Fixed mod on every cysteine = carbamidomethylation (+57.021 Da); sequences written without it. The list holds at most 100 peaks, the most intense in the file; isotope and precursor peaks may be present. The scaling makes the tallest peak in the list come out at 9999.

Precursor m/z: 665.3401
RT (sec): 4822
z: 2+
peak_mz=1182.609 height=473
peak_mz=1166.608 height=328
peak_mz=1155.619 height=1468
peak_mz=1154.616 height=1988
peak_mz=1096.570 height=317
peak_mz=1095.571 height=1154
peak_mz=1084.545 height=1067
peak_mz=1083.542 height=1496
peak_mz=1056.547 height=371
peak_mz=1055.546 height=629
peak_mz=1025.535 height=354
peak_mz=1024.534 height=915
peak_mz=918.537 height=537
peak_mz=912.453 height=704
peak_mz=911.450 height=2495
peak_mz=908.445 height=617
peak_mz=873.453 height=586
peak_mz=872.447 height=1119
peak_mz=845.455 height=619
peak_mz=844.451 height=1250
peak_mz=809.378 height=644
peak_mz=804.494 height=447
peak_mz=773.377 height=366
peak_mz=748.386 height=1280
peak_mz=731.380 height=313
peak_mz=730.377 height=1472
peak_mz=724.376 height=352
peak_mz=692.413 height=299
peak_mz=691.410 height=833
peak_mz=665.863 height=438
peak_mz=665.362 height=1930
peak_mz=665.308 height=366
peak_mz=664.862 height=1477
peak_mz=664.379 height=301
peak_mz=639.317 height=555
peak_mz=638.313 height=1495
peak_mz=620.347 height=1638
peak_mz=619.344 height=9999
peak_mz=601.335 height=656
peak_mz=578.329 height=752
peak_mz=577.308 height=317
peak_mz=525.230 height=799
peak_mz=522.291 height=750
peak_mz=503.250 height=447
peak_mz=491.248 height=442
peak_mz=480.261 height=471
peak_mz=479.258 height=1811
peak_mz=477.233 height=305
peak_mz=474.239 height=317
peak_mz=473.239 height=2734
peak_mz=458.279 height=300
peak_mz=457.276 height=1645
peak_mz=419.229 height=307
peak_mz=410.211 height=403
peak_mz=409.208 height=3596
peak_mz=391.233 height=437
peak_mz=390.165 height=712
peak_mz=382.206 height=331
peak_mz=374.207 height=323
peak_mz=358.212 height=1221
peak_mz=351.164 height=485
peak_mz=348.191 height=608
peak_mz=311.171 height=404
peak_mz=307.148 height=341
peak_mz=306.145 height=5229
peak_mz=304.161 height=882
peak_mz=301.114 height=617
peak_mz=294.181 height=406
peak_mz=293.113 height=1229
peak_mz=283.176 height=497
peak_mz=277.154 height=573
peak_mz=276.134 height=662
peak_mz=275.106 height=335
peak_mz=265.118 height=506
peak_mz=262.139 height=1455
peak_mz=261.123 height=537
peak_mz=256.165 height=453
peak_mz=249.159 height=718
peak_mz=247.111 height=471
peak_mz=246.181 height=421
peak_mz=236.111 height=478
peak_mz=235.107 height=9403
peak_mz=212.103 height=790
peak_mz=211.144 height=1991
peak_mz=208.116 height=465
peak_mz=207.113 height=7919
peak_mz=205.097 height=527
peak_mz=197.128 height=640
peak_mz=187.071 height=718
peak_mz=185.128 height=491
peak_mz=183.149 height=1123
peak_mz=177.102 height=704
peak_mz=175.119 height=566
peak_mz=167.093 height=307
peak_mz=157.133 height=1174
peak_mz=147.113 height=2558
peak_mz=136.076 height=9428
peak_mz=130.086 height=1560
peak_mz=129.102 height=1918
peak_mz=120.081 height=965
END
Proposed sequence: YAALYQ[Deamidated]PLFDK
Assignment confidence: 0.99
Close rivals: none found
Calculated monoisotopic mass: 1328.6653 Da
Precursor mass error: +0.3 ppm
Explained intensity: 68%
Protein: Nucleosome assembly protein 1-like 4 (NAP1L4, Q99733)
Protein positions: 95-105
Species: Homo sapiens
Neutral mass: 1328.666 Da
Residues the ladder does not order: none
Assignments: 120.08 Imm-F; 129.10 y1-H2O+; 130.09 y1-NH3+; 136.08 Imm-Y; 147.11 y1+; 157.13 internal AL-CO; 183.15 internal PL-CO; 185.13 internal AL; 207.11 a2+; 208.12 a2+ isotope; 211.14 internal PL; 235.11 b2+; 236.11 b2+ isotope; 249.16 internal LY-CO; 256.17 internal AAL; 262.14 y2+; 265.12 internal YQ[Deamidated]-CO; 277.15 internal LY; 293.11 internal YQ[Deamidated]; 306.15 b3+; 307.15 b3+ isotope; 348.19 internal ALY; 358.21 internal PLF; 390.17 internal YQ[Deamidated]P; 391.23 a4+; 409.21 y3+; 410.21 y3+ isotope; 419.23 b4+; 473.24 internal PLFD; 474.24 internal PLFD isotope; 477.23 internal ALYQ[Deamidated]; 503.25 internal LYQ[Deamidated]P; 522.29 y4+; 601.34 y5-H2O+; 619.34 y5+; 620.35 y5+ isotope; 730.38 y6-H2O+; 731.38 y6-H2O+ isotope; 748.39 y6+; 911.45 y7+; 912.45 y7+ isotope; 1024.53 y8+; 1025.54 y8+ isotope; 1095.57 y9+; 1096.57 y9+ isotope; 1166.61 y10+

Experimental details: Sample from Homo sapiens. Recorded for this sample: clinical group: histologically normal; time: fetal; material: brain; extract: basic reversed-phase peptide fractionation; method: basic reversed-phase fractionation, LTQ Orbitrap Elite; fraction: 21. Enzyme: trypsin. Precursor fragmentation: HCD.